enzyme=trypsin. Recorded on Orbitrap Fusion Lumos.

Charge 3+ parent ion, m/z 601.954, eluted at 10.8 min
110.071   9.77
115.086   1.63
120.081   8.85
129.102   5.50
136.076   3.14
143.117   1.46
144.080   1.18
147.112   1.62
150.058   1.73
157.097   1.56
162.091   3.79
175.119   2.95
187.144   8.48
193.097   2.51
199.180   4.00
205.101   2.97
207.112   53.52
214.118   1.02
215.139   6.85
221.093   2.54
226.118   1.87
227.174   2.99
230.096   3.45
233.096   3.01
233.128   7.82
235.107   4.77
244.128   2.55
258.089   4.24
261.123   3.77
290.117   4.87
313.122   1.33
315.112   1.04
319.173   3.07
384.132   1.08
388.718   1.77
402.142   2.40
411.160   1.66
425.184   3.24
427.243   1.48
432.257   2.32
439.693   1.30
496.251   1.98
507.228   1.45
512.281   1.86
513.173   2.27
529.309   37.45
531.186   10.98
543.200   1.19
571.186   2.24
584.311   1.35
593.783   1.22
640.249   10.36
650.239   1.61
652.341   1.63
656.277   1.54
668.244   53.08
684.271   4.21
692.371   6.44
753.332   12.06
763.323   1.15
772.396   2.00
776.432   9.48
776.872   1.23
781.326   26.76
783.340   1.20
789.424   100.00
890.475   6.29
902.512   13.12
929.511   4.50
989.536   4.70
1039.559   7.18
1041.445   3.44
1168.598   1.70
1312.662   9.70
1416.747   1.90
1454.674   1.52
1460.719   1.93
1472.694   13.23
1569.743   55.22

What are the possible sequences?
- SFPC(cam)GSEHLPYPLGSR (confidence 99%)

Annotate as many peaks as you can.
y(7) = 789.424, y(14) = 1569.743, a(2) = 207.112, int. PC(cam)GSEH = 668.244, y(5) = 529.309, y(13) = 1472.694, y(8) = 902.512, int. PC(cam)GSE = 531.186, Imm-H = 110.071, y(12) = 1312.662, Imm-F = 120.081, int. PY-CO = 233.128, y(9) = 1039.559, y(6) = 692.371, b(2) = 235.107, int. PC(cam) = 258.089, int. PY = 261.123, int. PC(cam)-CO = 230.096, Imm-Y = 136.076, y(3) = 319.173, y(1) = 175.119, int. PC(cam)GS = 402.142, y(4) = 432.257, y(7)-NH3 = 772.396, y(5)-NH3 = 512.281, y(10) = 1168.598, int. GSEH = 411.160, y(13)-H2O = 1454.674, int. PC(cam)G = 315.112

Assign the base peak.
The peak at m/z 789.424 is y(7): the last 7 residues (PYPLGSR), charge 1+.

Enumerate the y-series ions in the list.
y1, y3, y4, y5, y6, y7, y8, y9, y10, y12, y13 and y14.

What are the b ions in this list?
b2.